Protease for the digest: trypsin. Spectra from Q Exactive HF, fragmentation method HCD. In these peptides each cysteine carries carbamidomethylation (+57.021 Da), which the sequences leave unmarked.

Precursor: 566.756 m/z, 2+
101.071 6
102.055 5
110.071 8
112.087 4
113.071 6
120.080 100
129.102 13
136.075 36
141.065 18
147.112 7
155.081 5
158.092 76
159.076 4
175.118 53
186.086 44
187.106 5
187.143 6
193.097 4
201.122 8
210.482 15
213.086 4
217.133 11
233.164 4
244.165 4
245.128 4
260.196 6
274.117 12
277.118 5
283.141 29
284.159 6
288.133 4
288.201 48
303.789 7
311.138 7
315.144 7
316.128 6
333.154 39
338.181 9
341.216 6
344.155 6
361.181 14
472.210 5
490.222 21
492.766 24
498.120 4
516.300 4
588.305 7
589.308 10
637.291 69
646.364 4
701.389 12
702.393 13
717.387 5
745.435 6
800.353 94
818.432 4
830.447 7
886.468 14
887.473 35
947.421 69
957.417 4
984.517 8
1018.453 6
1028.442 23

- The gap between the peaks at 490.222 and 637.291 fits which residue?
  The gap is 147.069, which matches phenylalanine (F), residue mass 147.068.

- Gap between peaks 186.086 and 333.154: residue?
  Difference 147.068, in line with phenylalanine (F) (residue mass 147.068).

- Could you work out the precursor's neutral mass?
  From (m/z − 1.00728) × 2 we get 1131.497 Da.

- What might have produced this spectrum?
  #1 NAFYFEADR | 99%

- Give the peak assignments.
  y1 = 175.12, y3 = 361.18, y4 = 490.22, y5 = 637.29, y6 = 800.35, y7 = 947.42, y8 = 1018.45, b2 = 186.09, b3 = 333.15, y3-NH3 = 344.16, y4-H2O = 472.21, b3-H2O = 315.14, b3-NH3 = 316.13, a2 = 158.09, internal FE = 277.12, internal FY-CO = 283.14, internal FY = 311.14, immonium E = 102.06, immonium R-NH3 = 112.09, immonium F = 120.08, immonium Y = 136.08